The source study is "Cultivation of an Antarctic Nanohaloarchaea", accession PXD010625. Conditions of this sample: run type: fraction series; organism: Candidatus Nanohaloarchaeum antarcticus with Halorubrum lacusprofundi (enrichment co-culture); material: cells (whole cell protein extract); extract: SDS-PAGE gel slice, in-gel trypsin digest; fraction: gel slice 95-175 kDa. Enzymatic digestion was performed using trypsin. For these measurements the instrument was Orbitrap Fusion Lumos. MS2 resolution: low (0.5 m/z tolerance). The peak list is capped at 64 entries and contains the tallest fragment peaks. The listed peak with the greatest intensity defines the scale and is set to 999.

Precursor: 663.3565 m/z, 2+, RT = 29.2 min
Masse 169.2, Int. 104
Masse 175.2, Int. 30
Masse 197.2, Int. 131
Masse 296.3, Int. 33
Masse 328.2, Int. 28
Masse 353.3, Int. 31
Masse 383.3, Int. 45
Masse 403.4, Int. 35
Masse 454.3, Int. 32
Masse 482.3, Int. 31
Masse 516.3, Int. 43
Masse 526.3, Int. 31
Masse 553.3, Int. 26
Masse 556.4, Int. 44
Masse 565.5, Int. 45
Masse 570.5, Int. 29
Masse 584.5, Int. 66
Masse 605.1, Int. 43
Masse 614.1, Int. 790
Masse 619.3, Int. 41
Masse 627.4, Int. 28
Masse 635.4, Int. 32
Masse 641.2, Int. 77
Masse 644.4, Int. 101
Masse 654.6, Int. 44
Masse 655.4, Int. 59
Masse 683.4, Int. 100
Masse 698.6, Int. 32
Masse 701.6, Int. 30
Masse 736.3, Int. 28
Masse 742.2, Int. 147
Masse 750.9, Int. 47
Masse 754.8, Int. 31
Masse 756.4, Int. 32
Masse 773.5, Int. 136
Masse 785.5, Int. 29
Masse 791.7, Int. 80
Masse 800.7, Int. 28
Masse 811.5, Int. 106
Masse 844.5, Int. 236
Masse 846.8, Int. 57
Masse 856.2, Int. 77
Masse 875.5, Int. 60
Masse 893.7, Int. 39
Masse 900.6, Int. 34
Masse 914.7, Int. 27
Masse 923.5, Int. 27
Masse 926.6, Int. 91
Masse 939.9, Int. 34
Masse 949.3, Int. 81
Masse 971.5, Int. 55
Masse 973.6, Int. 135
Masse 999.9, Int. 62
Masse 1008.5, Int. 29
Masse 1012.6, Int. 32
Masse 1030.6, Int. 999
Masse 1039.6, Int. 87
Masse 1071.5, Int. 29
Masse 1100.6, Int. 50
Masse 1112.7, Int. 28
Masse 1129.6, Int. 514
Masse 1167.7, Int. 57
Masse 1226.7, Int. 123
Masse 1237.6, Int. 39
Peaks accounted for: 175.2: y1 +R; 403.4: y3 +VE; 516.3: y4 +I; 644.4: y5 +Q; 773.5: y6 +E; 844.5: y7 +A; 973.6: y8 +E; 1030.6: y9 +G; 1129.6: y10 +V; 565.5: y10++; 1226.7: y11 +P; 614.1: y11++; 197.2: b2 +VP; 296.3: b3 +V; 353.3: b4 +G; 482.3: b5 +E; 553.3: b6 +A; 923.5: b9 +EQI; 627.4: y5-NH3; 756.4: y6-NH3; 1012.6: y9-H2O; 169.2: a2; 454.3: a5
Proposed peptides:
1) VPVGEAEQIVER (confidence 99%)
Modified residues: none | Elemental formula: C57H96N16O20 | Precursor mass error: -0.2 ppm | Matched intensity: 63% | Cleavages seen: 10 of 11 | Observed mass: 1324.698 Da | Order not fixed by the main ion series: V10-E11